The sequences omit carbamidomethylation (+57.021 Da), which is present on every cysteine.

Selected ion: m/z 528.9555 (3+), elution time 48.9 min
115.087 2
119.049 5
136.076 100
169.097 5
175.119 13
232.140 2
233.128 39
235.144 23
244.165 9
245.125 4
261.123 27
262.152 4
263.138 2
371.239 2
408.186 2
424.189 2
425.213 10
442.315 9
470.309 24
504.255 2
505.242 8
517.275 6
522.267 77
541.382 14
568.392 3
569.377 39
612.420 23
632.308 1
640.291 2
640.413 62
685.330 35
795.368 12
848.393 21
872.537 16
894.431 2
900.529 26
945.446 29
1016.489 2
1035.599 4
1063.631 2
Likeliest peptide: RITVVAPYYPYSR - confident
Modified residues: none | Molecular formula: C75H113N19O19 | Precursor mass error: -0.8 ppm | Bond coverage: 10 of 12 | Protein: Ribose-phosphate diphosphokinase (NMQ05_06000, A0ACD4B9B2) | Precursor neutral mass: 1583.845 Da
Peak identities:
175.119  y1 +R
262.152  y2 +S
425.213  y3 +Y
522.267  y4 +P
685.330  y5 +Y
848.393  y6 +Y
945.446  y7 +P
1016.489  y8 +A
371.239  b3 +RIT
470.309  b4 +V
569.377  b5 +V
640.413  b6 +A
900.529  b8 +PY
245.125  y2-NH3
408.186  y3-NH3
504.255  y4-H2O
505.242  y4-NH3
442.315  a4
541.382  a5
612.420  a6
872.537  a8
169.097  internal AP
233.128  internal PY-CO
261.123  internal PY
424.189  internal PYY
136.076  imm(Y)

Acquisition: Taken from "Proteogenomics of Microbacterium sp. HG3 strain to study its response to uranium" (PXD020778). Sample: Microbacterium sp. Experimental condition: strain: HG3. The protein sample was treated with trypsin for digestion. MS instrument: Q Exactive HF.